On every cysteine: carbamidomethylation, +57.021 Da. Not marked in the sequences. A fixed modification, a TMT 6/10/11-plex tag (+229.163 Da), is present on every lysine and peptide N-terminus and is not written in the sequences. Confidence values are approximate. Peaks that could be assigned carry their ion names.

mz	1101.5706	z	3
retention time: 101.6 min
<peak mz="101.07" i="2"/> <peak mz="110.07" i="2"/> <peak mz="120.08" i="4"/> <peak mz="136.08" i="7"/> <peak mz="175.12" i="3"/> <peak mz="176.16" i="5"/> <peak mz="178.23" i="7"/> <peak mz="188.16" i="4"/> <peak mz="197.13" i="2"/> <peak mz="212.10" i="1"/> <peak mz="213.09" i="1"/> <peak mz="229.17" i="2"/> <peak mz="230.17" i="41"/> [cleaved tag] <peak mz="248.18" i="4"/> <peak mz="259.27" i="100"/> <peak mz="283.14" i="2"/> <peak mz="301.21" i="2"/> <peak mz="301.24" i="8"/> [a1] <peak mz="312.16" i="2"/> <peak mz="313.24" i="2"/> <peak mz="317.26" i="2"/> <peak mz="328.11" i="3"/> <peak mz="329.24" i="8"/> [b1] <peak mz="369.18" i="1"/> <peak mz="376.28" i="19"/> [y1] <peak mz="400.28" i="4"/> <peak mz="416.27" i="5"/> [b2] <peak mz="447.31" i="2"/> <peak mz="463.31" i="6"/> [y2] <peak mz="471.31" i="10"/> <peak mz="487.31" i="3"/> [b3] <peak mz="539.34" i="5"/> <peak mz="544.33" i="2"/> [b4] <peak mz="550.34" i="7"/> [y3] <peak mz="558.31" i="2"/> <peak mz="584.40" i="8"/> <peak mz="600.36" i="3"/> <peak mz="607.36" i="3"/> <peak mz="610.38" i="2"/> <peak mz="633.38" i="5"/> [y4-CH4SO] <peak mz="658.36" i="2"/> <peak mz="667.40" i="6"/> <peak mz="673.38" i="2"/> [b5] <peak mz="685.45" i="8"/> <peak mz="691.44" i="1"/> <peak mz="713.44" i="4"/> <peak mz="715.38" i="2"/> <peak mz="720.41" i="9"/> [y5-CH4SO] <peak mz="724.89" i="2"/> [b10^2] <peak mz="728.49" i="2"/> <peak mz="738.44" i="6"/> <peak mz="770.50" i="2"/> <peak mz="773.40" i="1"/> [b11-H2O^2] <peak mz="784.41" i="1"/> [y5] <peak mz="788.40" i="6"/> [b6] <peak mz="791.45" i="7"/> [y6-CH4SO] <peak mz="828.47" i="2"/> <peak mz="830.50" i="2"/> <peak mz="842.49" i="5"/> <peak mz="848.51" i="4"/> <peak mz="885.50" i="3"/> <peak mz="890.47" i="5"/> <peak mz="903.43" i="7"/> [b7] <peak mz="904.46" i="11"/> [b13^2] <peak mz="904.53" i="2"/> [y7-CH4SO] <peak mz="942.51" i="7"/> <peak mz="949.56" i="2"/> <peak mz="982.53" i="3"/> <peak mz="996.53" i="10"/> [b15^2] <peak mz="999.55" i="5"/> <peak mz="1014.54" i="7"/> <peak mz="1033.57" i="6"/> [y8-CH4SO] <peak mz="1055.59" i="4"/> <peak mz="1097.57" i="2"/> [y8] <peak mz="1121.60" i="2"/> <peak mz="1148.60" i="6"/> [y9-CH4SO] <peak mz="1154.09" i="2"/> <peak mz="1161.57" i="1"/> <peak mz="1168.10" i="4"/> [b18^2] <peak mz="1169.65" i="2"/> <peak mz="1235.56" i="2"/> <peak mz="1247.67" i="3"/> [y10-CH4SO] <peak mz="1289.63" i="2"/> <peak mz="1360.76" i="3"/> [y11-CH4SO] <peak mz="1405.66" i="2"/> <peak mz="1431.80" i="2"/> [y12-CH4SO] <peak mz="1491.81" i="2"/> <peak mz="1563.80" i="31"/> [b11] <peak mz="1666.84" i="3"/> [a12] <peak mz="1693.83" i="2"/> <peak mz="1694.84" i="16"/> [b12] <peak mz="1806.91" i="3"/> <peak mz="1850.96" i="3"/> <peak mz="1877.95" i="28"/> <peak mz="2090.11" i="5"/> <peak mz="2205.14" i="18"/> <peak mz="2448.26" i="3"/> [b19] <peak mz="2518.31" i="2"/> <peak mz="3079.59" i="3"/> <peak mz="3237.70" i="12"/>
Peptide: VSAGEDDTSKDMLALVDELASM(+15.99)SSK
How sure: high
Mods: oxidation on M22 | Formula: C130[13C]12H239N30[15N]3O51S2 | Calculated mass: 3301.6878 Da | Precursor mass error: +0.7 ppm | Bond coverage: 19 of 24 | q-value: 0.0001 | Protein: NADH dehydrogenase (ahpF, P42974) | Protein positions: 26-50 | Protein's organism: Bacillus subtilis

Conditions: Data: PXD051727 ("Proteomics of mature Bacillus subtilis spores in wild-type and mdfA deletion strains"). Biological source: Bacillus subtilis PY79. Experimental condition: strain: PY79; material: mature spores; extract: high pH reversed-phase peptide fraction; fraction: 4. Protease for the digest: trypsin. Measurements were performed with Orbitrap Fusion as the instrument.